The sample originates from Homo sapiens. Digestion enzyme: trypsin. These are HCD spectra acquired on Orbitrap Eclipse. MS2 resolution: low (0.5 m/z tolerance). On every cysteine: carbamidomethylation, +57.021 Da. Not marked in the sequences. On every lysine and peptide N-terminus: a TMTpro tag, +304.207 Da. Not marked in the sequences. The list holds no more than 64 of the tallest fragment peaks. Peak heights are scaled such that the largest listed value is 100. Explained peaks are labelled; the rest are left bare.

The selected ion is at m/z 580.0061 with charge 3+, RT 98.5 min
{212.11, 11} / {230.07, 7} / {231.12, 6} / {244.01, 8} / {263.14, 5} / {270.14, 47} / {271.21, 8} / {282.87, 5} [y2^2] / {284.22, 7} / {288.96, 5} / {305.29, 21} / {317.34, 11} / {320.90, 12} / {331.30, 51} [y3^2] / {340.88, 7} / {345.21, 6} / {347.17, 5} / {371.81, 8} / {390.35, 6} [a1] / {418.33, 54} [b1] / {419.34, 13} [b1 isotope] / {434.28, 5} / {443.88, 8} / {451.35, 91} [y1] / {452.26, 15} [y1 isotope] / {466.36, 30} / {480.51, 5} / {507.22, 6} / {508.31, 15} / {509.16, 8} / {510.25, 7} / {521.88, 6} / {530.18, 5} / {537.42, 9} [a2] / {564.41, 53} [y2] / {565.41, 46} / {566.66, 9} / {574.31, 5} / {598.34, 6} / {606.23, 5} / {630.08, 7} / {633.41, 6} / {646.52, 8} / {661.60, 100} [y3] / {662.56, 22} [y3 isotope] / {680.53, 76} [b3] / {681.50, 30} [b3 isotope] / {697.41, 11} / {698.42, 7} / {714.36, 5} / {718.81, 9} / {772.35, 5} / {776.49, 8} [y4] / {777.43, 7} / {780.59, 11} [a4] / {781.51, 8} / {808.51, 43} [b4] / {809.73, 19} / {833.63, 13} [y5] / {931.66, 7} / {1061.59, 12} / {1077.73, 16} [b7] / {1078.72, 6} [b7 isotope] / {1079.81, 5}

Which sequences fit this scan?
LFDQPGDPLK
Reliability: near certain, 99%

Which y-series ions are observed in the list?
y1, y2, y3, y4 and y5.